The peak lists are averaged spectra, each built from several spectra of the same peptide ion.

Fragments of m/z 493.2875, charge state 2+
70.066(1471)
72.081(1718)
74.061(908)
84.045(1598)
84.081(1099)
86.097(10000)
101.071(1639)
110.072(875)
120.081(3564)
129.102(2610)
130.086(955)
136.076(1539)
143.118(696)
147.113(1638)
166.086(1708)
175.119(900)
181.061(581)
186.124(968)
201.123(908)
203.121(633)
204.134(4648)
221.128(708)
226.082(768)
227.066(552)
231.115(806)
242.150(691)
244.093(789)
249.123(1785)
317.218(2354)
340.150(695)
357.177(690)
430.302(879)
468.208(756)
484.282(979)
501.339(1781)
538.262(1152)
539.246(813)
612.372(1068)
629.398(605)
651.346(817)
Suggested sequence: QDLQALLGK - 0.99
Source protein: Macrodomain Ter protein (matP, P0A8N0)
Position in protein: 141-149
Taxon: Escherichia coli
Peak labels:
y1: 147.113
y2: 204.134
y3: 317.218
y4: 430.302
y5: 501.339
y6: 629.398
b2: 244.093
b3: 357.177
y1-H2O: 129.102
y1-NH3: 130.086
y2-H2O: 186.124
y6-NH3: 612.372
b2-H2O: 226.082
b2-NH3: 227.066
b3-NH3: 340.150
b4-NH3: 468.208
b5-H2O: 538.262
b5-NH3: 539.246
b6-H2O: 651.346
a1: 101.071
precursor-H2O²⁺: 484.282
internal-LQ: 242.150
imm(Q-NH3): 84.045
imm(K-NH3): 84.081
imm(L/I): 86.097

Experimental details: The biological source of the sample is Escherichia coli. The peptide ions were fragmented by HCD.